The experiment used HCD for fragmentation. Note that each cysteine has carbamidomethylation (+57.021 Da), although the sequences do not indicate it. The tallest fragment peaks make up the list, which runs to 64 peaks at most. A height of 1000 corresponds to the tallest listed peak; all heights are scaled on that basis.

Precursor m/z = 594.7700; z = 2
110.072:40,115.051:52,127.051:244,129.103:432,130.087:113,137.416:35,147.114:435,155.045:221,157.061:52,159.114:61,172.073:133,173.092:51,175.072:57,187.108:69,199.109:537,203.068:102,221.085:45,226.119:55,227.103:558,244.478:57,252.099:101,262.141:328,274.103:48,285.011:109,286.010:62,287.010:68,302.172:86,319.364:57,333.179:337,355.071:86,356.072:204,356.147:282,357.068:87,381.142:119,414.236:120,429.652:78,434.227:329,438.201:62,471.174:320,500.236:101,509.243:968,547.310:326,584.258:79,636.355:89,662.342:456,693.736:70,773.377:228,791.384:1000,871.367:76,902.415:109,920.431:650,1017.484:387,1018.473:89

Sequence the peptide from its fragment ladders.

With m/z 594.7700 and charge 2+, the precursor has a neutral mass of 1187.525 Da.

y series read C-terminus first; origin at water plus a proton (19.018):
y1 147.114: +128.096 = K
y2 262.141: +115.027 = D
y3 333.179: +71.038 = A
y4 434.227: +101.048 = T
y5 547.310: +113.083 = L/I
y6 662.342: +115.032 = D
y7 791.384: +129.042 = E
y8 920.431: +129.047 = E
y9 1017.484: +97.053 = P
Step from the final y ion to the whole peptide (MH+): 171.05 = possibly G + N

These singly charged ions give only part of the sequence: (171.05 Da)PEEDLTADK. Any L could be I.

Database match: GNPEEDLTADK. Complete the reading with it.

171.05: GN, 171.064 by calculation
Total: 1187.531 Da calculated, 1187.525 Da from the precursor.

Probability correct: 90%
Assignments: y(1)-H2O = 129.10, y(1)-NH3 = 130.09, y(1) = 147.11, b(2)-NH3 = 155.05, b(2) = 172.07, int(TA) = 173.09, int(PE-CO) = 199.11, int(PE) = 227.10, b(3)-NH3 = 252.10, y(2) = 262.14, y(3) = 333.18, int(PEE) = 356.15, b(4)-NH3 = 381.14, y(4) = 434.23, int(PEED) = 471.17, y(9)-H2O++ = 500.24, y(9)++ = 509.24, y(5) = 547.31, int(PEEDL) = 584.26, y(6) = 662.34, y(7)-H2O = 773.38, y(7) = 791.38, y(8)-H2O = 902.42, y(8) = 920.43, y(9) = 1017.48